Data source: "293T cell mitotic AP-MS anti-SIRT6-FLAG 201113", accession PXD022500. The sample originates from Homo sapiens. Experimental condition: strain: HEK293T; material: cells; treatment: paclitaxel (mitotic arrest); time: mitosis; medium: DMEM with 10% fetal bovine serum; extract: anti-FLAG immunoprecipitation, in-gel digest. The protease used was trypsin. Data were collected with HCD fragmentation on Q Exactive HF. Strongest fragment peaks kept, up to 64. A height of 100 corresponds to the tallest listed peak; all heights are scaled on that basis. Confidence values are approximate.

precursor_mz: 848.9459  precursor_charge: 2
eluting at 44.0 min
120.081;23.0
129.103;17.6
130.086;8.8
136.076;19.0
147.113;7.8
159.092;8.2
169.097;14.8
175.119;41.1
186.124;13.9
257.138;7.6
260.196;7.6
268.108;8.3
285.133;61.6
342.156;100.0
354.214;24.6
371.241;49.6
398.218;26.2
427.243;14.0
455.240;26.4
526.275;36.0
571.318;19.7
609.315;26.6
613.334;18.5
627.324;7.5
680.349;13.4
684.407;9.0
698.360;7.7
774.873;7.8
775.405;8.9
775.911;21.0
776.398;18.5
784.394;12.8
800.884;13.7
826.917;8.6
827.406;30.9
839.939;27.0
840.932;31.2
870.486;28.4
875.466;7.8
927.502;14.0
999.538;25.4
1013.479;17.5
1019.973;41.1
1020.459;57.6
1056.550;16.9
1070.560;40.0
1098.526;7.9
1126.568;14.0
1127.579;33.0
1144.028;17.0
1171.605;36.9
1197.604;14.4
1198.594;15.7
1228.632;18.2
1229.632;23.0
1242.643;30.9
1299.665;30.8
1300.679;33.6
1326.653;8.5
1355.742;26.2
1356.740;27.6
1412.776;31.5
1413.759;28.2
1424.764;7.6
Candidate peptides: {"FH(+57.02)LATAEWIAEPVR": 0.35, "(+57.02)-FHLATAEWIAEPVR": 0.10}
Precursor neutral mass: 1695.877 Da
What each peak is under the best match:
mz,ion
120.081,imm F
159.092,imm W
175.119,y1
342.156,b2
354.214,y3-NH3
371.241,y3
427.243,a3
455.240,b3
526.275,b4
571.318,y5
609.315,b5-H2O
627.324,b5
680.349,b6-H2O
684.407,y6
698.360,b6
775.405,y13++
827.406,b7
839.939,precursor-H2O++
870.486,y7
999.538,y8
1013.479,b8
1070.560,y9
1126.568,b9
1171.605,y10
1197.604,b10
1242.643,y11
1326.653,b11
1355.742,y12
1356.740,y12 iso1